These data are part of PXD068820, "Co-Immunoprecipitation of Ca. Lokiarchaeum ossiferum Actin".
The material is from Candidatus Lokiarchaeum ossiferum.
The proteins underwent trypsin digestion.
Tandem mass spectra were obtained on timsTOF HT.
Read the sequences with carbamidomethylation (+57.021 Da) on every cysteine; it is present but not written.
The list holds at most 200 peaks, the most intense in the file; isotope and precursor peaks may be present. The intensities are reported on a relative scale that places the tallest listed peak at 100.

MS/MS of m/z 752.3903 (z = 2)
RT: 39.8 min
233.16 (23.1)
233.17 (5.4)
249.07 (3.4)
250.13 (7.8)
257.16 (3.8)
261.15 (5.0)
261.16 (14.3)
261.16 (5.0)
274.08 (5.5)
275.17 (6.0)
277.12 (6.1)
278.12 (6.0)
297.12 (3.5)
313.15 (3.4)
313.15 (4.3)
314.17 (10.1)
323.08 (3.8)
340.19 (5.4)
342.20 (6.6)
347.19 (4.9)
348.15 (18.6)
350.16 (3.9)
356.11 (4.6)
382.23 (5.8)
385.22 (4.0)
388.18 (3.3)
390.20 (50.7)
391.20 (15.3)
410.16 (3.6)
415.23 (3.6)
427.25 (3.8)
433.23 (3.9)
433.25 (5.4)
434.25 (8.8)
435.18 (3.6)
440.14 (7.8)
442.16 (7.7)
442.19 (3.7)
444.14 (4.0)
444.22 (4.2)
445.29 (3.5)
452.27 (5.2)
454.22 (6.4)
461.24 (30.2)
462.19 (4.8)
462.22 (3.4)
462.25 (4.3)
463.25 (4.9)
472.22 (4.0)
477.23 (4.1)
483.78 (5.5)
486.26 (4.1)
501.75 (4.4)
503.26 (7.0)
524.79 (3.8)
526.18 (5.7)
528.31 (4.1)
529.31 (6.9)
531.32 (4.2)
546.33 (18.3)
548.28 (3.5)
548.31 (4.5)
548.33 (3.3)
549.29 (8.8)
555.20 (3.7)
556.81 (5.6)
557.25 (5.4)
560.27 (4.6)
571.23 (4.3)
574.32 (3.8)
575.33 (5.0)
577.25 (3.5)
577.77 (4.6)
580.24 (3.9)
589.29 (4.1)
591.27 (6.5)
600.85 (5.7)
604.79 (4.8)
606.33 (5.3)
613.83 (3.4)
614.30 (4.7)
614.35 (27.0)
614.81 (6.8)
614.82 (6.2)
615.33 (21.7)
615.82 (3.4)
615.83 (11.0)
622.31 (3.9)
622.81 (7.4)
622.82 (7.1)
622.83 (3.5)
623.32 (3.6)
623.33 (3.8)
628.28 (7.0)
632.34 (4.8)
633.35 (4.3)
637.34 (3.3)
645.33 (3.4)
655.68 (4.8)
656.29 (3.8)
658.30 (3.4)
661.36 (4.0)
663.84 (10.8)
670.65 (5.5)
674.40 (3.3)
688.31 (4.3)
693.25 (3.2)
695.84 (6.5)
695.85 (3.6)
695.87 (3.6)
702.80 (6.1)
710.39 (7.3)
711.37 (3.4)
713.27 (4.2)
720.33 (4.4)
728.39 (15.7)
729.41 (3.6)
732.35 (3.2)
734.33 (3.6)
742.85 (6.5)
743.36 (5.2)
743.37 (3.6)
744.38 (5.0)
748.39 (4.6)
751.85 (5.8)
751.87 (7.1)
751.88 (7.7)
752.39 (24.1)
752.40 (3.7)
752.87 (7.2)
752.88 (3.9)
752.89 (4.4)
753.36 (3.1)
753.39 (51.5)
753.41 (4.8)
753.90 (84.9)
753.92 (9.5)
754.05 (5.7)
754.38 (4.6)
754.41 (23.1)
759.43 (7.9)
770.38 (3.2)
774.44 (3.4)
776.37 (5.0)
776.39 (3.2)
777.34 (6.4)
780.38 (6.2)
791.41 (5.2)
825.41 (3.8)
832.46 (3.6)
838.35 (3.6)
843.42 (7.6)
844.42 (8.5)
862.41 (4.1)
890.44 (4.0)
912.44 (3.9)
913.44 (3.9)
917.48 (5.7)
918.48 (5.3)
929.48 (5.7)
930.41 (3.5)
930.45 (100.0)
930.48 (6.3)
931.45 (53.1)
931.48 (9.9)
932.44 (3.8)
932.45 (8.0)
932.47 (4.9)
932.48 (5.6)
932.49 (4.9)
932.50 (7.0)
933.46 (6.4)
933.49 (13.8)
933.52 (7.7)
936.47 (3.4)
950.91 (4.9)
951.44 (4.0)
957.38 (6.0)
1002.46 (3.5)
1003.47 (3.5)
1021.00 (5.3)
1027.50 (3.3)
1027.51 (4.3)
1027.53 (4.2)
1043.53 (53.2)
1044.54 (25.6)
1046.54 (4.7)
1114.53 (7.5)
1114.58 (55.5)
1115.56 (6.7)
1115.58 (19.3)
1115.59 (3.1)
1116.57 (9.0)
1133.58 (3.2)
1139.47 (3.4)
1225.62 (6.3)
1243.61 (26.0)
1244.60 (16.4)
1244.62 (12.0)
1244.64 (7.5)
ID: IFEAISDNPEIQK
Confidence in the match: secure
Theoretical neutral mass: 1502.7617 Da; Mass error: +2.9 ppm; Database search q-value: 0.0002; From protein: DNA-directed RNA polymerase subunit beta (NEF87_002137, A0ABY6HSL7); Taxon: Candidatus Lokiarchaeum; Precursor neutral mass: 1502.766 Da
Peak labels:
mz,ion
930.45,y8
1114.58,y10
1043.53,y9
931.45,y8 13C
390.20,b3
461.24,b4
614.35,y5
1243.61,y11
1044.54,y9 13C
752.39,precursor²⁺
1115.58,y10 13C
348.15,internal FEA
546.33,a5
728.39,y6
391.20,b3 13C
261.16,b2
1244.62,y11 13C
314.17,internal EAI
1116.57,y10 13C2
932.45,y8 13C2
843.42,y7
710.39,y6-H2O
695.84,y12²⁺
454.22,internal NPEI
277.12,internal FE
275.17,y2
233.17,a2
433.25,a4
748.39,a7
661.36,b6
622.31,y11²⁺
912.44,y8-H2O
752.88,precursor²⁺ 13C
913.44,y8-H2O 13C
257.16,y2-H2O
574.32,b5
825.41,y7-H2O
743.37,precursor-H2O²⁺
711.37,y6-NH3
776.39,b7